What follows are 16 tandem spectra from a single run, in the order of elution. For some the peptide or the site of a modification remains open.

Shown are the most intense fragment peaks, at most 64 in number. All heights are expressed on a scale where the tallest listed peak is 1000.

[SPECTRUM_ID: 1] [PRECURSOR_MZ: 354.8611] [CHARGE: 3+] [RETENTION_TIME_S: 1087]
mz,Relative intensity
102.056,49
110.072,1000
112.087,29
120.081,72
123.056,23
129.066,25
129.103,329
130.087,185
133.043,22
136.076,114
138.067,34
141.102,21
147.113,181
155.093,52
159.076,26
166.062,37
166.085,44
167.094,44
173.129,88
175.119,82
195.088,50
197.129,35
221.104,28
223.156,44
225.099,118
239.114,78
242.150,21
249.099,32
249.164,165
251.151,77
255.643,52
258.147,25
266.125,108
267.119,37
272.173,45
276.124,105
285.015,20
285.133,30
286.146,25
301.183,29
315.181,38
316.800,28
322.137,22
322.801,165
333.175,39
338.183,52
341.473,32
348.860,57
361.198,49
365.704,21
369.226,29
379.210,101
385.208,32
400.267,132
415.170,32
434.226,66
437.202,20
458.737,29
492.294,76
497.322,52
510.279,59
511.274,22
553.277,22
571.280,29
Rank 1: HQLIHTGEK (medium, 80%)
Explained peaks:
102.056 E immonium
110.072 H immonium
129.103 y1-H2O
130.087 y1-NH3
147.113 y1
159.076 internal TG
167.094 y3²⁺
221.104 internal HT-H2O
223.156 internal IH-CO
239.114 internal HT
242.150 internal QL
249.099 b2-NH3
251.151 internal IH
258.147 y2-H2O
266.125 b2
286.146 y5²⁺
315.181 b5²⁺
333.175 y3
348.860 parent-H2O³⁺
361.198 b3-H2O
365.704 b6²⁺
379.210 b3
385.208 b7-H2O²⁺
434.226 y4
458.737 b8²⁺
492.294 b4
553.277 y5-H2O
571.280 y5

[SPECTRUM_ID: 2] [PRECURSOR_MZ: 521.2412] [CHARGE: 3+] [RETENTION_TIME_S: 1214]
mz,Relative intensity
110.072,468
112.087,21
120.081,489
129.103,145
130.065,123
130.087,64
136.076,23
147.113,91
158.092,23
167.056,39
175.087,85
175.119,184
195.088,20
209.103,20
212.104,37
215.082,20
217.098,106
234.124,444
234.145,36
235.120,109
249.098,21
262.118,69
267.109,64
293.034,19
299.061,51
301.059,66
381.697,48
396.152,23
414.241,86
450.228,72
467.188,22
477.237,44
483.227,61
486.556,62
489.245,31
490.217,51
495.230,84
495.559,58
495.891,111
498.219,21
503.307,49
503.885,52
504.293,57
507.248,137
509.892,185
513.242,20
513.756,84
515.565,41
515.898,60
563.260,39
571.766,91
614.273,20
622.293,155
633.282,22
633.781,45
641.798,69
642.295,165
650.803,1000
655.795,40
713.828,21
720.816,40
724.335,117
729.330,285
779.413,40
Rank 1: NFGTENHRENTSR (high, 99%)
Calculated mass: 1560.7029 Da; Cleavages seen: 9 of 12
Explained peaks:
110.072 H immonium
112.087 R-NH3 immonium
120.081 F immonium
158.092 y1-NH3
175.119 y1
234.124 a2
262.118 b2
381.697 y6²⁺
450.228 y7²⁺
477.237 y4
483.227 y12³⁺
507.248 y8²⁺
515.565 parent-NH3³⁺
515.898 parent-NH3³⁺ iso1
563.260 y9-NH3²⁺
571.766 y9²⁺
622.293 y10²⁺
641.798 y11-H2O²⁺
642.295 y11-NH3²⁺
650.803 y11²⁺
724.335 y12²⁺

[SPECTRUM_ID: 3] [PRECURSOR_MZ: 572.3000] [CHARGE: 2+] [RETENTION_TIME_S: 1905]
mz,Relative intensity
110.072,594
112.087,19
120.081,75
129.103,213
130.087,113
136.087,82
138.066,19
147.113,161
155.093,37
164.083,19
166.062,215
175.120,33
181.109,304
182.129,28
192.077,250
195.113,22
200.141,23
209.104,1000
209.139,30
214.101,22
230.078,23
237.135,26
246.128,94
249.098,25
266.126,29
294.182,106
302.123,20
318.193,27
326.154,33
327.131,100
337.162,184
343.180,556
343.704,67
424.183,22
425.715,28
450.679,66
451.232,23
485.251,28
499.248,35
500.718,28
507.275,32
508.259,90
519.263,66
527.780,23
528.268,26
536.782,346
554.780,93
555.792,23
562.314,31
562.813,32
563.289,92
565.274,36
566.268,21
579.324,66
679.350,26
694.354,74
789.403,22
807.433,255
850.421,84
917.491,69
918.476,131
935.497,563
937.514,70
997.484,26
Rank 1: AHQIDREFK (high, 99%)
Calculated mass: 1142.5833 Da; Cleavages seen: 7 of 8
Explained peaks:
110.072 H immonium
112.087 R-NH3 immonium
120.081 F immonium
129.103 y1-H2O
130.087 y1-NH3
147.113 y1
181.109 a2
209.104 b2
266.126 internal HQ
294.182 y2
337.162 b3
425.715 b7²⁺
499.248 b8²⁺
527.780 y8-H2O²⁺
528.268 y8-NH3²⁺
536.782 y8²⁺
563.289 parent-H2O²⁺
565.274 b5
579.324 y4
694.354 y5
807.433 y6
850.421 b7
917.491 y7-H2O
918.476 y7-NH3
935.497 y7
997.484 b8

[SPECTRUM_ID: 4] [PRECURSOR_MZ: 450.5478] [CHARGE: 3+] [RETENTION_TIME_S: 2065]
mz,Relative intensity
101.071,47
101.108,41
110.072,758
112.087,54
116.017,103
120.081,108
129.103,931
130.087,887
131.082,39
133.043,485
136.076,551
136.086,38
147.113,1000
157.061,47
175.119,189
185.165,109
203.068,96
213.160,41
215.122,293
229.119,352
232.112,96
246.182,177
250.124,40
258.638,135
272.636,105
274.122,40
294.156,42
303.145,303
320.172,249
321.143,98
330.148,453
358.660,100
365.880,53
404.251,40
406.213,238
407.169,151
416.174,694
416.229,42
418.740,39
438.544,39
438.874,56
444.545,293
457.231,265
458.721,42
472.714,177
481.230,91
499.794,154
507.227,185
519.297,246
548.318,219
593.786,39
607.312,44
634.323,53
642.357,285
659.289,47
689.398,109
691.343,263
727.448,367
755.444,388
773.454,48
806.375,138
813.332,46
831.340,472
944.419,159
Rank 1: YRHSDGN[Deamidated]LC[Carbamidomethyl]VK (high, 99%)
Calculated mass: 1348.6194 Da; Cleavages seen: 10 of 10
Explained peaks:
101.108 K immonium
110.072 H immonium
112.087 R-NH3 immonium
129.103 y1-H2O
130.087 y1-NH3
133.043 C(cam) immonium
136.076 Y immonium
147.113 y1
203.068 internal SD
229.119 b3²⁺
246.182 y2
272.636 b4²⁺
274.122 internal LC[Carbamidomethyl]
303.145 b2-NH3
320.172 b2
321.143 b5-H2O²⁺
330.148 b5²⁺
358.660 b6²⁺
406.213 y3
407.169 b7-H2O²⁺
416.174 b7²⁺
444.545 parent-H2O³⁺
457.231 b3
472.714 b8²⁺
507.227 y9-NH3²⁺
519.297 y4
593.786 y10²⁺
634.323 y5
659.289 b5
691.343 y6
806.375 y7
813.332 b7-H2O
831.340 b7
944.419 b8

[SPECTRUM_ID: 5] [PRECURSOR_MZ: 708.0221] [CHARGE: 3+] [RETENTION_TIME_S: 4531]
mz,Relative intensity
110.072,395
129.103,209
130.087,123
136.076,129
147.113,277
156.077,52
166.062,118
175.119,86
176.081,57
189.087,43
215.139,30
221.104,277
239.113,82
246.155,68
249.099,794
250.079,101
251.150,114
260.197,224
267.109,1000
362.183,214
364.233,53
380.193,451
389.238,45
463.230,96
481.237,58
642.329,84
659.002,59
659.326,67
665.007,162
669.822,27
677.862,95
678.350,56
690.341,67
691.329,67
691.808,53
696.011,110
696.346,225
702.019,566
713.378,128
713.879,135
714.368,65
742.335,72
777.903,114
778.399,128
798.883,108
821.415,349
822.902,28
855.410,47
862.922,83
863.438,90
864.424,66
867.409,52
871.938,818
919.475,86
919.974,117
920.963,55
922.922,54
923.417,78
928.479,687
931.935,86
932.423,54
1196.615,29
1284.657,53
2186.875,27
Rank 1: EHLTSEAASGNHRLTEELK (high, 99%)
Calculated mass: 2121.0451 Da; Cleavages seen: 10 of 18
Explained peaks:
110.072 H immonium
129.103 y1-H2O
130.087 y1-NH3
147.113 y1
189.087 internal TS
215.139 internal LT
239.113 a2
249.099 b2-H2O
251.150 internal HL
260.197 y2
267.109 b2
362.183 b3-H2O
380.193 b3
389.238 y3
463.230 b4-H2O
481.237 b4
665.007 y18³⁺
677.862 y12²⁺
702.019 parent-H2O³⁺
713.378 y13²⁺
713.879 y13²⁺ iso1
777.903 y14²⁺
778.399 y14²⁺ iso1
821.415 y15²⁺
862.922 y16-H2O²⁺
867.409 b16²⁺
871.938 y16²⁺
919.475 y17-H2O²⁺
919.974 y17-NH3²⁺
922.922 b17-H2O²⁺
923.417 b17-NH3²⁺
928.479 y17²⁺
931.935 b17²⁺

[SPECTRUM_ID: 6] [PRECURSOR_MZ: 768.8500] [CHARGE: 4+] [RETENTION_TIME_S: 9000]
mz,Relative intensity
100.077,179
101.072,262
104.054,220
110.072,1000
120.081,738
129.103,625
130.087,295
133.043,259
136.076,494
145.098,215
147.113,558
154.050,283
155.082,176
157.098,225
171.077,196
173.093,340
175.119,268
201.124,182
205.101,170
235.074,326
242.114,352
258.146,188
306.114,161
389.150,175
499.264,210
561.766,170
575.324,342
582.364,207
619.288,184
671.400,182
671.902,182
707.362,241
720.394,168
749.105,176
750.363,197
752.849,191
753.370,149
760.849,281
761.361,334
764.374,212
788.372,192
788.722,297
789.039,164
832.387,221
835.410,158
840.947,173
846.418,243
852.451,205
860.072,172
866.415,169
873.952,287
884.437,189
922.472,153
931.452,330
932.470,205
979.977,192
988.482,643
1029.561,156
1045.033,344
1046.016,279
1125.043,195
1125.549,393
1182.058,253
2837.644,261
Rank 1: ATSM[Oxidation]ATMNC[Carbamidomethyl]LNDC[Carbamidomethyl]FHILQLQHASHQK (medium, 75%); alternatively ATSMATM[Oxidation]NC[Carbamidomethyl]LNDC[Carbamidomethyl]FHILQLQHASHQK (very low, 15%)
The site of the modification is ambiguous.
Explained peaks, assuming the first:
101.072 Q immonium
104.054 M immonium
110.072 H immonium
120.081 F immonium
129.103 y1-H2O
130.087 y1-NH3
133.043 C(cam) immonium
145.098 a2
147.113 y1
155.082 b2-H2O
173.093 b2
235.074 internal SM[Oxidation]
242.114 b3-H2O
258.146 y2-NH3
306.114 internal SM[Oxidation]A
389.150 b4-H2O
499.264 y4
707.362 y6
720.394 y12²⁺
750.363 y18³⁺
788.372 y19³⁺
835.410 y7
873.952 y14²⁺
922.472 y15-H2O²⁺
931.452 y15²⁺
979.977 y16-NH3²⁺
988.482 y16²⁺
1045.033 y17²⁺
1125.043 y18²⁺
1125.549 y18²⁺ iso1
1182.058 y19²⁺

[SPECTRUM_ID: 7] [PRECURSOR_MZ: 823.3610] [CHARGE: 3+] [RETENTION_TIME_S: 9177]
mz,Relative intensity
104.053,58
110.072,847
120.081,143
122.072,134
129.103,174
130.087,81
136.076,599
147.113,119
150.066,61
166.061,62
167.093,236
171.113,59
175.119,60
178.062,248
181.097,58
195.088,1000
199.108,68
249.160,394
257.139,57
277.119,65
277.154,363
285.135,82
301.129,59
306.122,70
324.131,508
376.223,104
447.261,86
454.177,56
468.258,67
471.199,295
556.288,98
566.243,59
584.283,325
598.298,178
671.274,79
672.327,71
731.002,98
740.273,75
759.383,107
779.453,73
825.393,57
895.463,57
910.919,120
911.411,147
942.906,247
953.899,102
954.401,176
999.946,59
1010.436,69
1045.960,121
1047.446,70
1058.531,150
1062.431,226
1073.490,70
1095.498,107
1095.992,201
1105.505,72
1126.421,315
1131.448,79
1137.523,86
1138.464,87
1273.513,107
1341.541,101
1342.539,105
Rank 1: GHEFIPTLYHFPTNC[Carbamidomethyl]EAC[Carbamidomethyl]M[Oxidation]K (fairly high, 90%)
Calculated mass: 2467.0759 Da; Cleavages seen: 10 of 19
Explained peaks:
104.053 M immonium
110.072 H immonium
120.081 F immonium
129.103 y1-H2O
130.087 y1-NH3
136.076 Y immonium
147.113 y1
167.093 a2
171.113 internal PT-CO
181.097 internal PT-H2O
195.088 b2
199.108 internal PT
249.160 internal LY-CO
257.139 internal HF-CO
277.119 y2-NH3
277.154 internal LY
285.135 internal HF
301.129 internal YH
306.122 b3-H2O
324.131 b3
454.177 y3
471.199 b4
556.288 a5
584.283 b5
598.298 b10²⁺
759.383 internal PTLYHF
895.463 b8
942.906 y15²⁺
1058.531 b9
1062.431 y9-CH4SO
1105.505 y18-CH4SO²⁺
1126.421 y9
1137.523 y18²⁺
1273.513 y10

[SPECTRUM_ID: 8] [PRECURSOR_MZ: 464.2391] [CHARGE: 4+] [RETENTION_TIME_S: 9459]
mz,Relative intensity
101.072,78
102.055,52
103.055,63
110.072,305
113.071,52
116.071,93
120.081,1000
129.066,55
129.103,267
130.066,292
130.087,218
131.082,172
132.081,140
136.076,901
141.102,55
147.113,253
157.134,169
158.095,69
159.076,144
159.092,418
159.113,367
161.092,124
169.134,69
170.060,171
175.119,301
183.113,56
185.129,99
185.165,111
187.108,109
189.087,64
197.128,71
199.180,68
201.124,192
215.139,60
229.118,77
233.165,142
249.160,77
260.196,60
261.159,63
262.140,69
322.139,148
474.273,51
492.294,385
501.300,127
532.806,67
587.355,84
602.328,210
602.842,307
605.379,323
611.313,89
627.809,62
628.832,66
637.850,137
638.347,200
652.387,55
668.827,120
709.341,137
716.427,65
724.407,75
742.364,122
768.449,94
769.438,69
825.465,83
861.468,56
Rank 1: ASVLFDTMQHHLALN[Deamidated]R (high, 99%)
Calculated mass: 1852.9254 Da; Cleavages seen: 9 of 15
Explained peaks:
101.072 Q immonium
110.072 H immonium
120.081 F immonium
131.082 a2
158.095 y1-NH3
159.076 b2
175.119 y1
474.273 y4
587.355 y5
611.313 y10²⁺
668.827 y11²⁺
724.407 y6
742.364 y12²⁺
861.468 y7

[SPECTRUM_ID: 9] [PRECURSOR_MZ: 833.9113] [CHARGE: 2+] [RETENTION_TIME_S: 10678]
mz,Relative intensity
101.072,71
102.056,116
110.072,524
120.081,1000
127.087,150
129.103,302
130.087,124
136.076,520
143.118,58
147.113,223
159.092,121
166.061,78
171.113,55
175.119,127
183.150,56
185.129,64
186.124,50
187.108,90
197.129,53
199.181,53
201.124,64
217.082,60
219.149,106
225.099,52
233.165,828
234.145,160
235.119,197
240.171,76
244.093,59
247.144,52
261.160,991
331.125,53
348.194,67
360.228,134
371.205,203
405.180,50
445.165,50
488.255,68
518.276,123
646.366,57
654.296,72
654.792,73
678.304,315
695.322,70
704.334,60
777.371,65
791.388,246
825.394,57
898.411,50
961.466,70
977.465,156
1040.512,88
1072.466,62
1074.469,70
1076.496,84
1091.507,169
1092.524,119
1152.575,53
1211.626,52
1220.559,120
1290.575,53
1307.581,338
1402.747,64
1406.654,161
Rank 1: LFVSENWIC[Carbamidomethyl]FHSK (fairly high, 90%)
Calculated mass: 1665.7973 Da; Cleavages seen: 12 of 12
Explained peaks:
102.056 E immonium
110.072 H immonium
120.081 F immonium
129.103 y1-H2O
130.087 y1-NH3
147.113 y1
159.092 W immonium
187.108 internal VS
217.082 internal SE
219.149 internal FV-CO
225.099 internal HS
233.165 a2
234.145 y2
244.093 internal EN
247.144 internal FV
261.160 b2
331.125 internal SEN
360.228 b3
371.205 y3
445.165 internal C[Carbamidomethyl]FH
518.276 y4
654.296 y10²⁺
654.792 y10²⁺ iso1
678.304 y5
695.322 y11-NH3²⁺
777.371 y12²⁺
791.388 y6
825.394 parent-NH3²⁺
977.465 y7
1091.507 y8
1220.559 y9
1307.581 y10
1406.654 y11

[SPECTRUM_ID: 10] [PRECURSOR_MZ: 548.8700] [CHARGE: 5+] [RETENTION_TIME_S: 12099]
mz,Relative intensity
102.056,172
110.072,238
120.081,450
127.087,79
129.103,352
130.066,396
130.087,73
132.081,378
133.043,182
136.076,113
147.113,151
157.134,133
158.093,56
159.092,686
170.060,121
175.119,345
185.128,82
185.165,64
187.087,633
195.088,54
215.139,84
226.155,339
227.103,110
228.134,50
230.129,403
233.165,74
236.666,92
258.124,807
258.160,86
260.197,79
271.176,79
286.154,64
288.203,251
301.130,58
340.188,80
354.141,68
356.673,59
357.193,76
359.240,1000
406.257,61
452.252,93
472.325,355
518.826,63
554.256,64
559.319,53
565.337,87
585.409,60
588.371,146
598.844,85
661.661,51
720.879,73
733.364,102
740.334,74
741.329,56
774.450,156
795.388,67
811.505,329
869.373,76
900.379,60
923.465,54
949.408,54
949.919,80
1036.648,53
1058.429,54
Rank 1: AWVWN[Deamidated]THADFADEC[Carbamidomethyl]PKPELLAIR (fairly high, 90%); alternatively AWVWNTHADFADEC[Carbamidomethyl]PKPELLAIR isolated at M+1 (very low, 5%)
The extra dalton could be deamidation or an isotope peak.
Calculated mass: 2739.3115 Da; Cleavages seen: 12 of 22
Explained peaks, assuming the first:
102.056 E immonium
110.072 H immonium
120.081 F immonium
133.043 C(cam) immonium
157.134 internal LA-CO
158.093 y1-NH3
159.092 W immonium
175.119 y1
185.128 internal LA
226.155 internal PK
227.103 internal PE
230.129 a2
236.666 y4²⁺
258.124 b2
258.160 internal WV-CO
271.176 y2-NH3
286.154 internal WV
288.203 y2
340.188 internal PEL
354.141 internal N[Deamidated]TH
357.193 b3
359.240 y3
406.257 y7²⁺
452.252 internal PKPE
472.325 y4
518.826 y9²⁺
565.337 internal PKPEL
585.409 y5
598.844 y10²⁺
720.879 y12²⁺
733.364 y19³⁺
795.388 y20³⁺
811.505 y7
1036.648 y9

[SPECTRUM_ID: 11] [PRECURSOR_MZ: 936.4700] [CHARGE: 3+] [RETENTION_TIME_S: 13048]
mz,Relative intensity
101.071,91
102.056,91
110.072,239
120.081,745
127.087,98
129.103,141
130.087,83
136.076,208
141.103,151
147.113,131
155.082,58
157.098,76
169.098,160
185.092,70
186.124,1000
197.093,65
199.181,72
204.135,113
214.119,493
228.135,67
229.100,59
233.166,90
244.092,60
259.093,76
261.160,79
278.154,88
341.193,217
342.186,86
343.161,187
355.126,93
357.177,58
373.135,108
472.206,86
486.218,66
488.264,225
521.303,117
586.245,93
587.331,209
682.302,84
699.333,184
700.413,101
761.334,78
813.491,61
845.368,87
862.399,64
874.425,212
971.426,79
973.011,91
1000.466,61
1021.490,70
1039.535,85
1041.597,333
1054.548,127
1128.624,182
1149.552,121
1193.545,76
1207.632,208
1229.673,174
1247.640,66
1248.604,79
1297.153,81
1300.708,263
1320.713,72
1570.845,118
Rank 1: NVEENLYSSSLGGGVATSPMLIVFHGK isolated at M+1 (fairly high, 90%)
Calculated mass: 2805.4007 Da; Cleavages seen: 18 of 26
Explained peaks:
102.056 E immonium
110.072 H immonium
120.081 F immonium
129.103 y1-H2O
130.087 y1-NH3
136.076 Y immonium
147.113 y1
157.098 internal GV
185.092 internal SP
186.124 a2
197.093 b2-NH3
204.135 y2
214.119 b2
228.135 internal NL
229.100 internal PM
244.092 internal EN
259.093 internal EE
341.193 y3
342.186 internal PML
343.161 b3
355.126 internal EEN-H2O
357.177 internal ENL
373.135 internal EEN
472.206 b4
486.218 internal EENL
488.264 y4
521.303 y9²⁺
586.245 b5
587.331 y5
682.302 b6-NH3
699.333 b6
700.413 y6
813.491 y7
845.368 b7-NH3
862.399 b7
973.011 y20²⁺
1041.597 y9
1054.548 y21²⁺
1128.624 y10
1229.673 y11
1297.153 y25²⁺
1300.708 y12
1570.845 y16

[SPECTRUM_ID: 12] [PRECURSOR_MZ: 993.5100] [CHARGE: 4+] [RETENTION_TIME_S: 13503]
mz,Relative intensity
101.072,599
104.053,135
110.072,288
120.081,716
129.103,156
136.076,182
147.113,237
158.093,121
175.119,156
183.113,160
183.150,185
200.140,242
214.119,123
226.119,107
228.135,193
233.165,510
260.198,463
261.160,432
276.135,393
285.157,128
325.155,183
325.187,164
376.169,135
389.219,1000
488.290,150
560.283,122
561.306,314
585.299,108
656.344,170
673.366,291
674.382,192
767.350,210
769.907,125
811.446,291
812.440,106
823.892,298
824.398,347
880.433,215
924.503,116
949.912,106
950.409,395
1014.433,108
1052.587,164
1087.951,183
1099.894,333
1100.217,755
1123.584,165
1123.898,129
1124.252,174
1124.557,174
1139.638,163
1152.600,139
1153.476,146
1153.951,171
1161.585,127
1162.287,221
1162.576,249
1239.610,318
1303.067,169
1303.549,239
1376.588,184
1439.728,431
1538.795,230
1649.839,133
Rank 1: IFQVNAPINC[Carbamidomethyl]VC[Carbamidomethyl]LHPNQAELIVGDQSGAIHIWDLK isolated at M+1 (fairly high, 85%)
Calculated mass: 3969.0029 Da; Cleavages seen: 15 of 34
Explained peaks:
101.072 Q immonium
110.072 H immonium
120.081 F immonium
129.103 y1-H2O
147.113 y1
200.140 internal QV-CO
214.119 internal VN
228.135 internal QV
233.165 a2
260.198 y2
261.160 b2
276.135 internal FQ
285.157 internal VNA
325.187 internal PIN
389.219 b3
488.290 b4
561.306 y4
585.299 b5-NH3
656.344 b6-NH3
673.366 b6
674.382 y5
769.907 y14²⁺
811.446 y6
1052.587 y9
1099.894 y29³⁺
1123.584 y30³⁺
1139.638 y10
1152.600 y21²⁺
1161.585 y31³⁺
1239.610 b11-NH3
1439.728 y13
1538.795 y14

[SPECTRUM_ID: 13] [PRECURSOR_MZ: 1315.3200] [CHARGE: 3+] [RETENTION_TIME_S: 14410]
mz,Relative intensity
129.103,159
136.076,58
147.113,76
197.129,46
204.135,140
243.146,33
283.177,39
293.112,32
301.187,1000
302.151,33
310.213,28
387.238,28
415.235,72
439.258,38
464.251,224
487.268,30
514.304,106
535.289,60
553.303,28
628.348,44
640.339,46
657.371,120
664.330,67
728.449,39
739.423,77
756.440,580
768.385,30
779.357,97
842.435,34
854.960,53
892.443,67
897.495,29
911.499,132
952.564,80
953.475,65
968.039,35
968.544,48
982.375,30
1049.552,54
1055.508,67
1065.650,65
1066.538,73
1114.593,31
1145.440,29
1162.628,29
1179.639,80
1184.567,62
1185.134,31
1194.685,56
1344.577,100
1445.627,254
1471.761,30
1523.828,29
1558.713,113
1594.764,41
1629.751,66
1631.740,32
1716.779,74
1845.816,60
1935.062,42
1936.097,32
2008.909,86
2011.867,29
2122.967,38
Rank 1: KNPFGLVPVLENSQGQLIYESAITC[Carbamidomethyl]EYLDEAYPGK isolated at M+1 (fairly high, 90%)
Calculated mass: 3941.9397 Da; Cleavages seen: 26 of 34
Explained peaks:
129.103 y1-H2O
136.076 Y immonium
147.113 y1
197.129 internal VP
204.135 y2
243.146 b2
283.177 y3-H2O
293.112 internal YE
301.187 y3
302.151 internal PFG
310.213 internal LVP
415.235 internal PFGL
439.258 internal PVLE
464.251 y4
487.268 b4
514.304 internal PFGLV
535.289 y5
640.339 b6-NH3
657.371 b6
664.330 y6
728.449 a7
739.423 b7-NH3
756.440 b7
779.357 y7
854.960 b16²⁺
892.443 y8
911.499 b17²⁺
952.564 b9
968.039 b18²⁺
968.544 b18²⁺ iso1
1055.508 y9
1065.650 b10
1194.685 b11
1344.577 y11
1445.627 y12
1523.828 b14
1558.713 y13
1629.751 y14
1716.779 y15
1845.816 y16
1935.062 b18

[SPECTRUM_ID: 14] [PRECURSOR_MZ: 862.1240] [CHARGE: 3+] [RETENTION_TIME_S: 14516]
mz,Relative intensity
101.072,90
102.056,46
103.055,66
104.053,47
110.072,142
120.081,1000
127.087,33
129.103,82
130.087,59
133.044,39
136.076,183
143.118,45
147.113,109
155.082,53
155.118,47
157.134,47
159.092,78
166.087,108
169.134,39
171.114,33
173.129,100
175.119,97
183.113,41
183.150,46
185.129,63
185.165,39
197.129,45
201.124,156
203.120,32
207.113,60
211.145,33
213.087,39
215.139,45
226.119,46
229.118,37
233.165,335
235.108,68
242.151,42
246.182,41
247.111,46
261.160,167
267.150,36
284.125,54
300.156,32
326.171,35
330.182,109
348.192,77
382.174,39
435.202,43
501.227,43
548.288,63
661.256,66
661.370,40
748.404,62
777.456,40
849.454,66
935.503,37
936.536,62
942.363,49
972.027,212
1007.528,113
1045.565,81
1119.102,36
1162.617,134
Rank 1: FLSFFPVNRLDLQPDLYC[Carbamidomethyl]LVK (fairly high, 90%)
Calculated mass: 2583.3560 Da; Cleavages seen: 7 of 20
Explained peaks:
101.072 Q immonium
120.081 F immonium
129.103 y1-H2O
130.087 y1-NH3
133.044 C(cam) immonium
136.076 Y immonium
147.113 y1
169.134 internal PV-CO
173.129 internal LS-CO
183.113 internal LS-H2O
197.129 internal PV
201.124 internal LS
207.113 internal SF-CO
213.087 internal PD
226.119 internal QP
229.118 internal LD
233.165 a2
235.108 internal SF
242.151 internal LQ
246.182 y2
261.160 b2
326.171 internal PDL
330.182 b3-H2O
348.192 b3
382.174 internal SFF
972.027 y16²⁺
1007.528 y8
1045.565 y17²⁺
1119.102 y18²⁺
1162.617 y19²⁺

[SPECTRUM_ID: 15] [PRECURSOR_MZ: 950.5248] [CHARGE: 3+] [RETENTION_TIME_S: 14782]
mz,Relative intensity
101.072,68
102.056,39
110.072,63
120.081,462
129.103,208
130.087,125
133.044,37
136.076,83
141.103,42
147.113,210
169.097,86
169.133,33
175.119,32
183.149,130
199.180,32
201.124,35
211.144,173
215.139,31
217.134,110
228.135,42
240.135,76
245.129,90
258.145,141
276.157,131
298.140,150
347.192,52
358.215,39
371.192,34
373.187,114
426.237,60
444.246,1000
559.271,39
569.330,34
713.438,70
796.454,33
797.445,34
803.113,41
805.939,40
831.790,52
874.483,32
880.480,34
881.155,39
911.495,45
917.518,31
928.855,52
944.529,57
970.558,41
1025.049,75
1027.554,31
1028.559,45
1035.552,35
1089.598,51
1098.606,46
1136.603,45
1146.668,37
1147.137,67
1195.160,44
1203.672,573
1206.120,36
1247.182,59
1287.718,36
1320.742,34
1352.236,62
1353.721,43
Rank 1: LPFPIIDDRNRELAILLGMLDPAEK (fairly high, 90%)
Calculated mass: 2848.5521 Da; Cleavages seen: 10 of 24
Explained peaks:
102.056 E immonium
120.081 F immonium
129.103 y1-H2O
130.087 y1-NH3
141.103 internal PA-CO
147.113 y1
169.097 internal PA
183.149 a2
211.144 b2
217.134 internal PF-CO
245.129 internal PF
258.145 y2-H2O
276.157 y2
298.140 internal PAE
347.192 y3
358.215 b3
426.237 y4-H2O
444.246 y4
559.271 y5
796.454 b7
880.480 y23³⁺
911.495 b8
944.529 parent-H2O³⁺
1027.554 y18²⁺
1089.598 b19²⁺
1195.160 b21-NH3²⁺
1203.672 b21²⁺
1287.718 b23²⁺
1352.236 b24²⁺

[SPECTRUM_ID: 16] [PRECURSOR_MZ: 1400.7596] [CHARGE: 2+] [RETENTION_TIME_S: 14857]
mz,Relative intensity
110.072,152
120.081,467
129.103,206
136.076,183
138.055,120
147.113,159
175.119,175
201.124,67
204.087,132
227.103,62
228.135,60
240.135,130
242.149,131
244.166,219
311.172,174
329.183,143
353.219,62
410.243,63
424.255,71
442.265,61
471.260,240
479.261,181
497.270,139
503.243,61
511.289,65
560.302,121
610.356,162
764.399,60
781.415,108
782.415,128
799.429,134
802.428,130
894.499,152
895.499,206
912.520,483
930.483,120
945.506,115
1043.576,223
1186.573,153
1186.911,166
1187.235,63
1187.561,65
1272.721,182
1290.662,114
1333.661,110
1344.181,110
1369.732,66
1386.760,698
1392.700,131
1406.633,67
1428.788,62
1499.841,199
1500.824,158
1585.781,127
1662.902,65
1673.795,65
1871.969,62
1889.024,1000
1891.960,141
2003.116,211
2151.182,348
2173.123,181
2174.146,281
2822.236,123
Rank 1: ALGSISVGNLPEYLPFVLQEITSQPK (high, 99%)
Calculated mass: 2799.5058 Da; Cleavages seen: 15 of 25
Explained peaks:
120.081 F immonium
129.103 y1-H2O
136.076 Y immonium
147.113 y1
201.124 internal SI
227.103 internal PE
228.135 internal NL
242.149 b3
244.166 y2
311.172 b4-H2O
329.183 b4
424.255 b5-H2O
442.265 b5
511.289 b6-H2O
560.302 y5
610.356 b7-H2O
781.415 b9-H2O
782.415 b9-NH3
799.429 b9
802.428 y7
894.499 b10-H2O
895.499 b10-NH3
912.520 b10
930.483 y8
1043.576 y9
1369.732 y12-NH3
1386.760 y12
1499.841 y13
1662.902 y14
1871.969 y16-NH3
1889.024 y16
2173.123 y19

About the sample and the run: Sample source (organism): Homo sapiens. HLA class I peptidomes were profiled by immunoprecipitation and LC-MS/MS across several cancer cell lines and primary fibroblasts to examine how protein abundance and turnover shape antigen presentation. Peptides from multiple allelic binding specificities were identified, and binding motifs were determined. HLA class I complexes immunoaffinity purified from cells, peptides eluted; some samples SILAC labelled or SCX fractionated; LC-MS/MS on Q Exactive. Fragmentation: HCD.